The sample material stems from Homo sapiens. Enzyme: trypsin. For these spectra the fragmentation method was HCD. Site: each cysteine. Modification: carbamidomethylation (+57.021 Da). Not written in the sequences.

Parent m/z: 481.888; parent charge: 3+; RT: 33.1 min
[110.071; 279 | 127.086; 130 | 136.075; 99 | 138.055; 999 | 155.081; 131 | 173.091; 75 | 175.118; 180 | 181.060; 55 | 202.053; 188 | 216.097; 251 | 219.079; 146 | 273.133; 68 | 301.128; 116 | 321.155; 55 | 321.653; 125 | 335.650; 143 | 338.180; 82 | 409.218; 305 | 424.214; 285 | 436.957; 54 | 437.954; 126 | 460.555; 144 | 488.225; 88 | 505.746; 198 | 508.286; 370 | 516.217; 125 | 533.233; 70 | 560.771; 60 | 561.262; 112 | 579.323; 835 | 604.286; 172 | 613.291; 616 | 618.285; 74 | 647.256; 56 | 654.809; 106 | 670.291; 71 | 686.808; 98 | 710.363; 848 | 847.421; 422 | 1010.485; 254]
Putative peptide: AM(ox)SQYHMAVAYR (prob. 99%)
Theoretical neutral mass: 1442.6435 Da; Explained intensity: 75%; Backbone bonds with an ion: 10 of 11; Protein match: 43 kDa receptor-associated protein of the synapse (RAPSN, Q13702); Position in protein: 206-217; Species: Homo sapiens; Precursor neutral mass: 1442.642 Da; Order taken from the database: S3-Q4
Fragment matches:
175.118 y1
338.180 y2
409.218 y3
508.286 y4
579.323 y5
710.363 y6
847.421 y7
424.214 y7^2
1010.485 y8
505.746 y8^2
613.291 y10^2
686.808 y11^2
219.079 b2
321.155 y2-17
561.262 y9-17^2
604.286 y10-18^2
654.809 y11-64^2
155.081 b2-64
533.233 b5-64
670.291 b6-64
460.555 precursor-64^3
216.097 internal-SQ
273.133 internal-YH-28
301.128 internal-YH
516.217 internal-SQYH
110.071 immonium H
136.075 immonium Y